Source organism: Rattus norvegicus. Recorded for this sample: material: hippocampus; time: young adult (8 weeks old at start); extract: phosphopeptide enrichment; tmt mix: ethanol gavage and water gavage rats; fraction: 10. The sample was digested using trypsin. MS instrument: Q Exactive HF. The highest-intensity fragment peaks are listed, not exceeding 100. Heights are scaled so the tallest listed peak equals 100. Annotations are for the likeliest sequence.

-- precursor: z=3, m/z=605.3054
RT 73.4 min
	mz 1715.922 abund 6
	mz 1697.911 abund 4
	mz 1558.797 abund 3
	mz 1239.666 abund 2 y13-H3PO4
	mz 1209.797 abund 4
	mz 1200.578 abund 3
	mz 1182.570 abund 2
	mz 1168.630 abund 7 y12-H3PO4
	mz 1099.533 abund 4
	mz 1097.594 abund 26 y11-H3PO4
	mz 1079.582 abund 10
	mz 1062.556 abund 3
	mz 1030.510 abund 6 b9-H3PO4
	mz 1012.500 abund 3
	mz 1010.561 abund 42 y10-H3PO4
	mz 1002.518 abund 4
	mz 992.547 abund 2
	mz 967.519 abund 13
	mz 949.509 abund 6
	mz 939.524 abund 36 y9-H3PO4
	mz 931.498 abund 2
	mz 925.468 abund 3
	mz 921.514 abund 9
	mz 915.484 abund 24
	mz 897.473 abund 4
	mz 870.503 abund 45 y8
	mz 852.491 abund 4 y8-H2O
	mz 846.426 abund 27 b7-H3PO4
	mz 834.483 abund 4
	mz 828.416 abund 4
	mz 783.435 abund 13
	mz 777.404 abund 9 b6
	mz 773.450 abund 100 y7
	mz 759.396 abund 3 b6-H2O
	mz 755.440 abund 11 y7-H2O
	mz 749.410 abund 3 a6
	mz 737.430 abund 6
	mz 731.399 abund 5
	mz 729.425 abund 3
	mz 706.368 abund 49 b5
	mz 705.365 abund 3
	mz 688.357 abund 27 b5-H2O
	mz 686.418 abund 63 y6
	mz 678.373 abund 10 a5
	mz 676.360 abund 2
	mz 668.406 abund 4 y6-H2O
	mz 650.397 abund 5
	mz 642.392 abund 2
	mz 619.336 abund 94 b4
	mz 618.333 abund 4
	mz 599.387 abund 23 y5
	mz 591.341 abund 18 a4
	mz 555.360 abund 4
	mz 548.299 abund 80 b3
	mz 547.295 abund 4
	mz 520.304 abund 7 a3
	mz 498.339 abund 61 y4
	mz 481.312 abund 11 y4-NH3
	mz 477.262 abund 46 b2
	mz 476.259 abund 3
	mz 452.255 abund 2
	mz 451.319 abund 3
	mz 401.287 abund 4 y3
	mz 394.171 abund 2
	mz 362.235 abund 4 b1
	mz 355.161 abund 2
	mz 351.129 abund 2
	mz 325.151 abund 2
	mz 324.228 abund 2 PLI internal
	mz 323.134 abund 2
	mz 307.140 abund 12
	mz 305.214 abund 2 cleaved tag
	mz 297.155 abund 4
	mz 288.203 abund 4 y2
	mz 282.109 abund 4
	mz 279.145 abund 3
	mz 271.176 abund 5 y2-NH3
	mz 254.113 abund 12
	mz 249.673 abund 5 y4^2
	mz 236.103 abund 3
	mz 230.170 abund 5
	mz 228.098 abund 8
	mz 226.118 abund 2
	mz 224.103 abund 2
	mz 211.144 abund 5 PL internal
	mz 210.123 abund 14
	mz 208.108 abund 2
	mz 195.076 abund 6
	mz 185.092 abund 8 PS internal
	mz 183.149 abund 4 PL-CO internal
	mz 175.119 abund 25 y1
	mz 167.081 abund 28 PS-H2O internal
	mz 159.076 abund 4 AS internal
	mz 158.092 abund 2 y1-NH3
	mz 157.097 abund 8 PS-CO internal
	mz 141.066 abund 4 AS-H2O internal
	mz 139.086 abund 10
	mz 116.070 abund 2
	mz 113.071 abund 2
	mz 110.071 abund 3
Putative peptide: [+304.2071]-GDAASAS[+79.9663]PSSTPLIR
Probability: 99%
Mods: a TMTpro tag on the N-terminus and phosphorylation on S7; Calculated mass: 1812.8943 Da; Precursor error: +0.0 ppm; Bond coverage: 14 of 14; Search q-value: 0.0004; Measured neutral mass: 1812.894 Da; Order taken from the database: none